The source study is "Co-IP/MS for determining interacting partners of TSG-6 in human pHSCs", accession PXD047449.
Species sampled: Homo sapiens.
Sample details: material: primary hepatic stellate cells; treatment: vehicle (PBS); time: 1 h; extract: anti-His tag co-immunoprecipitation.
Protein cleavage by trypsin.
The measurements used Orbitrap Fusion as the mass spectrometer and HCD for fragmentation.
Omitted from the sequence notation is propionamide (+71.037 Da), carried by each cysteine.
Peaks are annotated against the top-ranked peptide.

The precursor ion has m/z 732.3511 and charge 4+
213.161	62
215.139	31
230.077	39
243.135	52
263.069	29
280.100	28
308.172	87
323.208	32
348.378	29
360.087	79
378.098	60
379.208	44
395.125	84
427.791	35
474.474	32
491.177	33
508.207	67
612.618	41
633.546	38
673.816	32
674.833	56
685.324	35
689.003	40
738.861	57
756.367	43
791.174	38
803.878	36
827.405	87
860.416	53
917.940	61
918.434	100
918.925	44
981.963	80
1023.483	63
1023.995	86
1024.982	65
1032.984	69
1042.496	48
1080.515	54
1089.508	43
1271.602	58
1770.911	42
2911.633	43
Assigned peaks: y2 +NM(ox) = 280.10 | y3 +N(deam) = 395.13 | y4 +L = 508.21 | b3 +VAH = 308.17 | b4 +A = 379.21 | b14++ = 803.88 | b15++ +L = 860.42 | b16++ +D = 917.94 | b17++ +Q = 981.96 | y2-NH3 = 263.07 | y3-NH3 = 378.10 | y4-NH3 = 491.18 | b18-H2O++ = 1023.48 | b19-NH3++ = 1080.52 | b16++ 13C = 918.43
Best candidate: VAHAKEENLSMHQMLDQTLLELN(deam)NM(ox)
Match probability: 0.80
Could also be: VAHAKEENLSMHQMLDQTLLELNN(deam)M(ox), probability 0.10
Positional isomers that this scan does not fully resolve.